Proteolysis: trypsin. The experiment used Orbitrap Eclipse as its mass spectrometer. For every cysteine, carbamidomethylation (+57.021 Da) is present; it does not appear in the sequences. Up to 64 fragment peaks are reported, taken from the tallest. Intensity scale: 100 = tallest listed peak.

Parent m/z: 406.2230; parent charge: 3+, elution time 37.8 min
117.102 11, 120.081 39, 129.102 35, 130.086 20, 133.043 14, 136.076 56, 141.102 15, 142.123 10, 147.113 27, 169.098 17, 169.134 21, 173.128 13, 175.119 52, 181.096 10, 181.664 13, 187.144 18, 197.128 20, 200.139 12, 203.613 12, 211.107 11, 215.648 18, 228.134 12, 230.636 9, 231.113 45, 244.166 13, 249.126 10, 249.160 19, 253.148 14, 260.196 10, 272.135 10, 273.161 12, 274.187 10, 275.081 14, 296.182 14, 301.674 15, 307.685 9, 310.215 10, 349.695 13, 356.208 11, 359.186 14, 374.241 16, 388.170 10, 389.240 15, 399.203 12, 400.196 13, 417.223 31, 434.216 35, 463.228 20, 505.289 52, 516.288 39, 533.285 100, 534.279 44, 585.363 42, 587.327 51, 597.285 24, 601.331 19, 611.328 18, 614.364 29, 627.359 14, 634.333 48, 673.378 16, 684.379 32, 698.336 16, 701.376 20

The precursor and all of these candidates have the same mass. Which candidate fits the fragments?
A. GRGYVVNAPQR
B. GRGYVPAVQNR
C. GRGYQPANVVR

Answer: B
b and y ion matches: 4 for A, 8 for B and 3 for C.

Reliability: almost certain
Identified fragments: b5 533.29, imm. Y 136.08, a5 505.29, y1 175.12, y5 587.33, y4 516.29, b4 434.22, y6 684.38, y3 417.22, b7 701.38, a7 673.38, y3-NH3 400.20, y2-NH3 272.14